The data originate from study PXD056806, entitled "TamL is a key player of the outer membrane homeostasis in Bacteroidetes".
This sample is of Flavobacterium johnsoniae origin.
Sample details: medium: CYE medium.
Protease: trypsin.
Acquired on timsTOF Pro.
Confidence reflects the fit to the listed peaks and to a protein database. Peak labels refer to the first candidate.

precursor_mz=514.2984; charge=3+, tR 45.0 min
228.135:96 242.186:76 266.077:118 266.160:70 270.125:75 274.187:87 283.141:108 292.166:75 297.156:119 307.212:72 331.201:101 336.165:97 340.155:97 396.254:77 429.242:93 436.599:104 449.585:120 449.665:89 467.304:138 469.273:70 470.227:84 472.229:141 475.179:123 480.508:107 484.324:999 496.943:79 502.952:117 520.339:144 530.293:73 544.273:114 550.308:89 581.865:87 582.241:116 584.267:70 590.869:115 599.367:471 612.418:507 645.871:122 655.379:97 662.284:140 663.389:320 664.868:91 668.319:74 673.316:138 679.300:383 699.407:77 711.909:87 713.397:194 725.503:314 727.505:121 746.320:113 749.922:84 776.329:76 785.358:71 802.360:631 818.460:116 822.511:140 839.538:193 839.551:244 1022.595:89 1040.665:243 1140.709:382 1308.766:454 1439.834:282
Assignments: 228.135 is int. IN, 242.186 is int. LK, 274.187 is y2, 484.324 is y4, 520.339 is y9++, 599.367 is y11++, 612.418 is y5, 711.909 is y13-NH3++, 725.503 is y6, 822.511 is y7-NH3, 839.551 is y7, 1140.709 is y10, 1308.766 is y12-NH3, 1439.834 is y13
Match: TNQGTSINLKPIVR, confident, 99%
Modified residues: none
Share of listed intensity explained: 40%
Backbone bonds with an ion: 9 of 13
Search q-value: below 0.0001
Protein: DNA-directed RNA polymerase subunit beta (rpoB, A5FIJ3)
Species: Flavobacterium johnsoniae